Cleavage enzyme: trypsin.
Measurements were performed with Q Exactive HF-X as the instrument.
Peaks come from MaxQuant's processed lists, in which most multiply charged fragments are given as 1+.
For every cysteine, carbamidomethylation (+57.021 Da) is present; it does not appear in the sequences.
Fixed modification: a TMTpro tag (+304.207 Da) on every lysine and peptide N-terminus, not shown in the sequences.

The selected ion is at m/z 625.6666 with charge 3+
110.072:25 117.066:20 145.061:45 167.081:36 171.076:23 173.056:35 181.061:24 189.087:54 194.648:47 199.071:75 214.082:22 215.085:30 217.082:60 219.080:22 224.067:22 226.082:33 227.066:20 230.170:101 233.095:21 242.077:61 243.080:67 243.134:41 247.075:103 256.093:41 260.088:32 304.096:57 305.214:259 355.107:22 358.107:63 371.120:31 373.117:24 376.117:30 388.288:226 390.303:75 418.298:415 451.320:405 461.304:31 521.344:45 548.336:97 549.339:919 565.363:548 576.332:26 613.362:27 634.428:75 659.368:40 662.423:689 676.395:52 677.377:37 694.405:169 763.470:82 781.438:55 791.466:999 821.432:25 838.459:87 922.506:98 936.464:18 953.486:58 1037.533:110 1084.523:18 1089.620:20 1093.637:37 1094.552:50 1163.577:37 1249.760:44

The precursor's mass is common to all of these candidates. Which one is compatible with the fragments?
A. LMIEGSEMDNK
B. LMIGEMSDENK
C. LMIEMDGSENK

C (LMIEMDGSENK).

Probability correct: 0.99
Matched peaks: 117.066 int. GS-CO, 145.061 int. GS, 173.056 int. DG, 189.087 int. SE-CO, 199.071 int. SE-H2O, 217.082 int. SE, 219.080 int. MD-CO, 242.077 int. DGS-H2O, 243.134 int. IE, 247.075 int. MD, 260.088 int. DGS, 304.096 int. MDG, 305.214 cleaved tag, 358.107 int. EMD-H2O, 376.117 int. EMD, 390.303 a1, 418.298 b1, 451.320 y1, 521.344 a2, 548.336 y2-NH3, 549.339 b2, 565.363 y2, 634.428 a3, 662.423 b3, 676.395 y3-H2O, 677.377 y3-NH3, 694.405 y3, 763.470 a4, 781.438 y4, 791.466 b4, 821.432 y5-NH3, 838.459 y5, 922.506 b5, 936.464 y6-NH3, 953.486 y6, 1037.533 b6, 1084.523 y7, 1094.552 b7, 1163.577 b8-H2O